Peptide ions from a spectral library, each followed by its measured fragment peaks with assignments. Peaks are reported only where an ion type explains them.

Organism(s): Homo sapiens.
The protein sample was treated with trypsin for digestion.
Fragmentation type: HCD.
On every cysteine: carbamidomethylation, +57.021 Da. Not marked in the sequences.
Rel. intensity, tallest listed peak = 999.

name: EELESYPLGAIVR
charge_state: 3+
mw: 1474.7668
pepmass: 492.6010
peakList:
- Mz: 129.067
  relInt: 16
  ann: "internal GA"
- Mz: 136.077
  relInt: 241
  ann: "immonium Y"
- Mz: 157.135
  relInt: 18
  ann: "internal AI-CO"
- Mz: 175.121
  relInt: 102
  ann: "y1"
- Mz: 183.151
  relInt: 134
  ann: "internal PL-CO"
- Mz: 185.131
  relInt: 18
  ann: "internal AI"
- Mz: 194.142
  relInt: 10
  ann: "y3^2+"
- Mz: 211.146
  relInt: 49
  ann: "internal PL"
- Mz: 215.142
  relInt: 25
  ann: "internal EL-CO"
- Mz: 231.100
  relInt: 33
  ann: "a2"
- Mz: 241.084
  relInt: 47
  ann: "b2-H2O"
- Mz: 242.152
  relInt: 46
  ann: "internal LGA"
- Mz: 243.136
  relInt: 91
  ann: "internal EL"
- Mz: 257.163
  relInt: 48
  ann: "y2-NH3"
- Mz: 259.095
  relInt: 85
  ann: "b2"
- Mz: 268.169
  relInt: 21
  ann: "internal PLG"
- Mz: 274.190
  relInt: 56
  ann: "y2"
- Mz: 312.158
  relInt: 49
  ann: "internal LES-H2O"
- Mz: 330.171
  relInt: 49
  ann: "internal LES"
- Mz: 354.169
  relInt: 109
  ann: "b3-H2O"
- Mz: 363.240
  relInt: 215
  ann: "y7^2+"
- Mz: 372.178
  relInt: 40
  ann: "b3"
- Mz: 387.275
  relInt: 92
  ann: "y3"
- Mz: 458.313
  relInt: 83
  ann: "y4"
- Mz: 483.212
  relInt: 42
  ann: "b4-H2O"
- Mz: 498.308
  relInt: 18
  ann: "y5-NH3"
- Mz: 501.224
  relInt: 24
  ann: "b4"
- Mz: 515.335
  relInt: 999
  ann: "y5"
- Mz: 570.248
  relInt: 59
  ann: "b5-H2O"
- Mz: 588.256
  relInt: 47
  ann: "b5"
- Mz: 628.420
  relInt: 290
  ann: "y6"
- Mz: 723.323
  relInt: 18
  ann: "a6"
- Mz: 725.473
  relInt: 324
  ann: "y7"
- Mz: 733.310
  relInt: 46
  ann: "b6-H2O"
- Mz: 751.322
  relInt: 56
  ann: "b6"
- Mz: 975.578
  relInt: 20
  ann: "y9"
Match confidence: very strong